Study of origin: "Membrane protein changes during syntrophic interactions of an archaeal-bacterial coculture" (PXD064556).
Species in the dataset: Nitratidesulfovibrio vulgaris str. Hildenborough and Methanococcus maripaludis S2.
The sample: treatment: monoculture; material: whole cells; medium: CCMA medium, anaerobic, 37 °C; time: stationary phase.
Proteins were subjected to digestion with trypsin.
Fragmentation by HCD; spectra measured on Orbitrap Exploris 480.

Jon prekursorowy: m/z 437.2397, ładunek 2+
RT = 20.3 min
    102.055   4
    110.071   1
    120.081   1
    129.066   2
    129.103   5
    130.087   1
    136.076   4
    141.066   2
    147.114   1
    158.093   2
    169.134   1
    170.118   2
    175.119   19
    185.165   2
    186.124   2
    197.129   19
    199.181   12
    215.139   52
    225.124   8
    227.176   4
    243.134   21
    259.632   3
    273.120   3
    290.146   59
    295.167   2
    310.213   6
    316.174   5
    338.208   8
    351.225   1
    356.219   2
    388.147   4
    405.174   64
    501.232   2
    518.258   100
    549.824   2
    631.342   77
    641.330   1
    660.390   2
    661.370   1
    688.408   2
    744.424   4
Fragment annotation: 175.119 y1 +R; 290.146 y2 +D; 405.174 y3 +D; 518.258 y4 +I; 259.632 y4(2+); 631.342 y5 +I; 316.174 y5(2+); 744.424 y6 +L; 243.134 b2 +EL; 356.219 b3 +I; 158.093 y1-NH3; 273.120 y2-NH3; 388.147 y3-NH3; 501.232 y4-NH3; 225.124 b2-H2O; 338.208 b3-H2O; 102.055 a1; 215.139 a2; 199.181 internal LI-CO; 227.176 internal LI
Peptide matches:
1. ELIIDDR [firm]
Mods: none | Theoretical neutral mass: 872.4603 Da | Share of listed intensity explained: 88% | Bond coverage: 6 of 6 | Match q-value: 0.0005 | Protein match: SAM (And some other nucleotide) binding motif (MMP1375, Q6LXH6) | Protein's organism: Methanococcus maripaludis | Measured neutral mass: 872.465 Da | Order not fixed by the main ion series: none